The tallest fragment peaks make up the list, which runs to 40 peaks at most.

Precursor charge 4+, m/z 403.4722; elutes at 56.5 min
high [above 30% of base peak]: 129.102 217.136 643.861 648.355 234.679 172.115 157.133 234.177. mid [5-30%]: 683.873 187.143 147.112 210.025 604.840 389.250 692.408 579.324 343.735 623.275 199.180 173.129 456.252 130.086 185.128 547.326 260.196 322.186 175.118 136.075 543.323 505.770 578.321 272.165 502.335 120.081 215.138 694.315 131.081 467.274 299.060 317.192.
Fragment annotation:
147.11	y1
260.20	y2
547.33	y9++
604.84	y10++
648.36	y11++
683.87	y12++
456.25	y12+++
129.10	y1-H2O
130.09	y1-NH3
217.14	a2
Call: MIASDSHRPEVKLK (90%)
Calculated monoisotopic mass: 1609.8610 Da; Error: -0.8 ppm; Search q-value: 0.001; Observed mass: 1609.860 Da

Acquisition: Species in the dataset: Homo sapiens and Mus musculus. Enzyme: trypsin. These spectra were measured on Q Exactive.